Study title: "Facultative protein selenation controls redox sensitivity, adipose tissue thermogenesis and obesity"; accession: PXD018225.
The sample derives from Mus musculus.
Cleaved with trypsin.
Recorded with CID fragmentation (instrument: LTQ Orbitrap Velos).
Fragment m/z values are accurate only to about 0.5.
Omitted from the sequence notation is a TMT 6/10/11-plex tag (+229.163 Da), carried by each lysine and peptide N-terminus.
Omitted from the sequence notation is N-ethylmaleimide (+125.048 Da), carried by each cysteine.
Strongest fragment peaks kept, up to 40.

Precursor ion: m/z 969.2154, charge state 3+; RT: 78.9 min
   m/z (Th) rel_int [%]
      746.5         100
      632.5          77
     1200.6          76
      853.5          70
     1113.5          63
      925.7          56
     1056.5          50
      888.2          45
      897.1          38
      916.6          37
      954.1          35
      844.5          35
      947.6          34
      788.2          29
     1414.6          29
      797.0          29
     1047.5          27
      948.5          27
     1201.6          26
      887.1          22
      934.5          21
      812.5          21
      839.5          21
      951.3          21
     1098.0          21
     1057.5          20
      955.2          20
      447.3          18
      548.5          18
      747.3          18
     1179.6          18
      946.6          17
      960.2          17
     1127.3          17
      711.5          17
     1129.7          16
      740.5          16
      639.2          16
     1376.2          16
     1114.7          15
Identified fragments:
447.3  y2+
711.5  y4+
812.5  y5+
1056.5  y7+
1113.5  y8+
1200.6  y9+
1414.6  y11+
740.5  b5+
746.5  b12++
797.0  b13++
897.1  b15++
925.7  b16++
1047.5  b18++
1098.0  b19++
1179.6  b20++
888.2  b15-H2O++
916.6  b16-H2O++
632.5  b10++ or y15+++
844.5  b14-H2O++ or b22+++
853.5  b6+ or b14++
1057.5  y7+ 13C
1114.7  y8+ 13C
1201.6  y9+ 13C
Best candidate: RALVAIGTHDLDTLSGPFTYTAK
Confidence in the match: 0.99
Mods: only the fixed ones
Molecular formula: C126[13C]8H215N31[15N]2O38
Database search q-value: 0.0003
Taxon: Mus musculus
Neutral mass: 2904.624 Da
Order not shown by the fragments: R1-A5, I6-D12, P17-F18, A22-K23